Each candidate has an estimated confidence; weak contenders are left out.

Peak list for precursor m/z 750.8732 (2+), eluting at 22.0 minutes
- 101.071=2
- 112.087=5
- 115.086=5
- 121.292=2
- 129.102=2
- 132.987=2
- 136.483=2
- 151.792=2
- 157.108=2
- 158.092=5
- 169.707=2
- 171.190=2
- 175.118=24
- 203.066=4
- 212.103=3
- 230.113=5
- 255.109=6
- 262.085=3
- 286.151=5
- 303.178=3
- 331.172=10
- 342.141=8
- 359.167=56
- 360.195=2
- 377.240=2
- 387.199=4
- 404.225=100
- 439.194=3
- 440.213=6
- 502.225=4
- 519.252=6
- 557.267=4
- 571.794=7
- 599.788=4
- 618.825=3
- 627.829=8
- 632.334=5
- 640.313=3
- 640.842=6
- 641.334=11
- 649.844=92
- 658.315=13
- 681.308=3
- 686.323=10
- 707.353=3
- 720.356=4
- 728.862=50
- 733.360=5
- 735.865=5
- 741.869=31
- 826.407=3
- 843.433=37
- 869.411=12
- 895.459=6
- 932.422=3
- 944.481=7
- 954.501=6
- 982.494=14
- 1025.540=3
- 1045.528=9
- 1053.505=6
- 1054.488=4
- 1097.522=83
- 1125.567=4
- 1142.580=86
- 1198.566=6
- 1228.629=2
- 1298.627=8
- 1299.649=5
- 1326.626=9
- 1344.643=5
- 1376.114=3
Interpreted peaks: immonium Q = 101.071 | immonium R-NH3 = 112.087 | y1-H2O+ = 157.108 | y1-NH3+ = 158.092 | y1+ = 175.118 | b2+ = 203.066 | internal PN = 212.103 | internal TQ = 230.113 | y2-NH3+ = 286.151 | y2+ = 303.178 | a3+ = 331.172 | b3-NH3+ = 342.141 | b3+ = 359.167 | y3-NH3+ = 387.199 | y3+ = 404.225 | b4-NH3+ = 439.194 | internal PNID = 440.213 | y4-NH3+ = 502.225 | y4+ = 519.252 | b5+ = 557.267 | y10++ = 571.794 | b11++ = 599.788 | y5+ = 632.334 | y11-H2O++ = 640.842 | y11-NH3++ = 641.334 | y11++ = 649.844 | b6+ = 658.315 | y12++ = 707.353 | precursor-H2O++ = 741.869 | y7-NH3+ = 826.407 | y7+ = 843.433 | b8+ = 869.411 | y8+ = 944.481 | a9+ = 954.501 | b9+ = 982.494 | y9+ = 1045.528 | b10+ = 1097.522 | y10+ = 1142.580 | b11+ = 1198.566 | a12+ = 1298.627 | b12+ = 1326.626
Leading candidate: SDRPTTPNIDTQR - high
Modifications: none
Calculated mass: 1499.7328 Da
Precursor error: -0.7 ppm
Explained intensity: 81%
Backbone bonds with an ion: 11 of 12
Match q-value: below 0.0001
Precursor neutral mass: 1499.732 Da
Order taken from the database: P7-N8

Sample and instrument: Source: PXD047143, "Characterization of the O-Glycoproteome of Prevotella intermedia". Biological source: Prevotella intermedia ATCC 25611 = DSM 20706. The sample was digested using trypsin. The instrument used was Orbitrap Fusion Lumos.